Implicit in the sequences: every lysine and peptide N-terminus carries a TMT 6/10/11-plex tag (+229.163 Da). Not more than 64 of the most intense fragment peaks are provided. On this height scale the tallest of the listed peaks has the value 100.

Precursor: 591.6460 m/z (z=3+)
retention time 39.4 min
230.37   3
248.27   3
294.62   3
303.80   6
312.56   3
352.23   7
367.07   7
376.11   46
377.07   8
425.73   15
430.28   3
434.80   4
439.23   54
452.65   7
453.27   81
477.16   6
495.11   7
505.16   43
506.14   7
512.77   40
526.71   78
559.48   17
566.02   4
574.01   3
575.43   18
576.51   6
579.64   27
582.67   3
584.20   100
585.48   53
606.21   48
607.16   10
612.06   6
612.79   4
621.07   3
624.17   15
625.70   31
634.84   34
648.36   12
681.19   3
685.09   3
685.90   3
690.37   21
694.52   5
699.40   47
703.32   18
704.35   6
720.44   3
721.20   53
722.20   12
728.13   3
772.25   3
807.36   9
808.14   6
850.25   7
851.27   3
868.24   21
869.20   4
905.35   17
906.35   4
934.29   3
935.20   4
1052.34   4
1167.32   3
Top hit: unknown
Precursor neutral mass: 1771.916 Da

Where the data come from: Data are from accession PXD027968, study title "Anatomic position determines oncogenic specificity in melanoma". Taxon: Homo sapiens. Recorded for this sample: strain: WM3918; material: melanoma cells; genotype: CRKL overexpression; extract: anti-V5 immunoprecipitation; multiplexed groups: V5-tagged CRKL bait (6 replicates) and untagged CRKL control (5 replicates). Cleaved with trypsin. These are CID spectra acquired on Orbitrap Fusion Lumos. Fragment masses are of low resolution, good to about 0.5 m/z.